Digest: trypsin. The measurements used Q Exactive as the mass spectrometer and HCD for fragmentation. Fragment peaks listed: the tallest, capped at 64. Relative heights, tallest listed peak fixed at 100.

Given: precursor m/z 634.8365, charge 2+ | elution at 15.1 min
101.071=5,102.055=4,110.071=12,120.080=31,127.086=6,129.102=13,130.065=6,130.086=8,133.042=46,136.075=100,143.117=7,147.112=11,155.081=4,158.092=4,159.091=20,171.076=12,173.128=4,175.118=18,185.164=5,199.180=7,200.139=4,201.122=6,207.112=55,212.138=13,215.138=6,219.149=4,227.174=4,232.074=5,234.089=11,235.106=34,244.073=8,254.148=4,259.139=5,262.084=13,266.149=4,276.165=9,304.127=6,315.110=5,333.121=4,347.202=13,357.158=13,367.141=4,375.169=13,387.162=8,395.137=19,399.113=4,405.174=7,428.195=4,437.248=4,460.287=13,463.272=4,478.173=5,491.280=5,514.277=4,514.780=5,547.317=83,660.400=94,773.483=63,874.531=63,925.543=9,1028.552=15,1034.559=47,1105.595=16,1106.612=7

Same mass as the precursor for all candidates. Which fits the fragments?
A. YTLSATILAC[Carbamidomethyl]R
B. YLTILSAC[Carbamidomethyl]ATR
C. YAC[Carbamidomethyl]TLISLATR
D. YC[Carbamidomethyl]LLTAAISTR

Option C. b and y ions matched in the spectrum: 2 for A, 5 for B, 12 for C and 4 for D.

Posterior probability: 0.99
Peak assignments:
ion	m/z
immonium C(cam)	133.042
immonium Y	136.075
y1-NH3+	158.092
int IS-CO	173.128
y1+	175.118
int LI-CO	199.180
int IS	201.122
a2+	207.112
int TL	215.138
int LI	227.174
int AC[Carbamidomethyl]	232.074
int C[Carbamidomethyl]T-CO	234.089
b2+	235.106
int C[Carbamidomethyl]T-H2O	244.073
y2-NH3+	259.139
int C[Carbamidomethyl]T	262.084
y2+	276.165
int AC[Carbamidomethyl]T-H2O	315.110
int AC[Carbamidomethyl]T	333.121
y3+	347.202
int C[Carbamidomethyl]TL-H2O	357.158
a3+	367.141
int C[Carbamidomethyl]TL	375.169
b3+	395.137
y4+	460.287
b4-H2O+	478.173
y5+	547.317
y6+	660.400
y7+	773.483
y8+	874.531
y9+	1034.559
y10+	1105.595